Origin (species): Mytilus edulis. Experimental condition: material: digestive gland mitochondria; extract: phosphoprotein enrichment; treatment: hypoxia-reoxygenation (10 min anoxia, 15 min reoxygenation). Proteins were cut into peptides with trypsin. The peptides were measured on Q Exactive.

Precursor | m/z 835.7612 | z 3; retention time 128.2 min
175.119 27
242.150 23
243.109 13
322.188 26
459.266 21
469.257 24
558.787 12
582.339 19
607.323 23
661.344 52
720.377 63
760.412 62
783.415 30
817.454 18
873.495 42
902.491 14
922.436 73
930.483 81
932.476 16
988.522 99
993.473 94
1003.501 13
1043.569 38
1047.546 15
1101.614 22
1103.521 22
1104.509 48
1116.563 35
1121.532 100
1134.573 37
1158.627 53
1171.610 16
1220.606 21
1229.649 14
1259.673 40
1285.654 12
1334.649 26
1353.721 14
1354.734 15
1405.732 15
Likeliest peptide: LAHFLSNFLQNVQASDNFGNLR - firm
Mods: none | Chemical formula: C112H169N33O33 | Calculated mass: 2504.2561 Da | Error: +2.3 ppm | Bond coverage: 14 of 21 | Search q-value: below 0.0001 | Protein: GPR158/179 extracellular domain-containing protein (MEDL_55765, A0A8S3UBG0) | Organism: Mytilus edulis
Marked peaks: y1 = 175.119; internal LQ = 242.150; internal QN = 243.109; b3 = 322.188; y4 = 459.266; b4 = 469.257; b5 = 582.339; y6 = 720.377; b7 = 783.415; a8 = 902.491; y8 = 922.436; b8 = 930.483; y9 = 993.473; b9 = 1043.569; y10-H2O = 1103.521; y10-NH3 = 1104.509; y10 = 1121.532; y11 = 1220.606; b11 = 1285.654; y12 = 1334.649